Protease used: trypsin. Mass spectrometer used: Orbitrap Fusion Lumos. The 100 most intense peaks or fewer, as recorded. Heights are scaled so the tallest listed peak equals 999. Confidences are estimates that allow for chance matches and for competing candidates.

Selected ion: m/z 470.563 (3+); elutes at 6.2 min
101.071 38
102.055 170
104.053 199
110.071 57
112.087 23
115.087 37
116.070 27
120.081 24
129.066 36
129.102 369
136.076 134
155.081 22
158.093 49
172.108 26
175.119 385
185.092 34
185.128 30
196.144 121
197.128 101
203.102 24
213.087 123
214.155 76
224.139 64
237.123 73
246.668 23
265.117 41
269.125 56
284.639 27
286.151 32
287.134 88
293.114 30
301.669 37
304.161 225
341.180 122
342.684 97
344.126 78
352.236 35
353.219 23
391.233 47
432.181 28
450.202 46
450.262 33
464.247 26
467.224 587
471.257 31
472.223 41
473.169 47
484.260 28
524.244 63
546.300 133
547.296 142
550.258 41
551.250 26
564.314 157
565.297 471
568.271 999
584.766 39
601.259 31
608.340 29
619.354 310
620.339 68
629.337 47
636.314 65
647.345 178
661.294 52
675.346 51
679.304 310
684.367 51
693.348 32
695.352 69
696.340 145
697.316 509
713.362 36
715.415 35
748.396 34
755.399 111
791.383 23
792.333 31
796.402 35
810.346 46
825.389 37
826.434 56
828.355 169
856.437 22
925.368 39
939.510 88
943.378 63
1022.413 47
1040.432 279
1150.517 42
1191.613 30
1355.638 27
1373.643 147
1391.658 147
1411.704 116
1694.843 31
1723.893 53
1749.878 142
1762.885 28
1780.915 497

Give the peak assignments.
175.119 y1, 304.161 y2, 467.224 y3, 568.271 y4, 284.639 y4++, 697.316 y5, 828.355 y6, 943.378 y7, 1040.432 y8, 584.766 y9++, 713.362 b6, 158.093 y1-NH3, 286.151 y2-H2O, 287.134 y2-NH3, 450.202 y3-NH3, 550.258 y4-H2O, 551.250 y4-NH3, 679.304 y5-H2O, 810.346 y6-H2O, 925.368 y7-H2O, 1022.413 y8-H2O, 1150.517 y9-H2O, 224.139 b2-H2O, 352.236 b3-H2O, 353.219 b3-NH3, 564.314 b5-H2O, 565.297 b5-NH3, 695.352 b6-H2O, 696.340 b6-NH3, 825.389 b7-NH3, 101.071 a1, 214.155 a2, 185.092 internal PD-CO, 213.087 internal PD, 237.123 internal TY-CO, 265.117 internal TY, 293.114 internal YE, 341.180 internal KPD, 344.126 internal PDM, 472.223 internal KPDM, 473.169 internal PDME, 102.055 E immonium, 104.053 M immonium, 112.087 R-NH3 immonium, 136.076 Y immonium

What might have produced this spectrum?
{"QIKPDMETYER": "very high"}

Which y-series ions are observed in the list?
y1, y2, y3, y4, y5, y6, y7, y8 and y9.

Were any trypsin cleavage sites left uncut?
Zero missed sites.

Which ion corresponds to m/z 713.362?
The signal at m/z 713.362 corresponds to b6, namely the first 6 residues (QIKPDM), charge 1+.

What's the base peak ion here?
m/z 568.271, ion y4, the last 4 residues (TYER), charge 1+.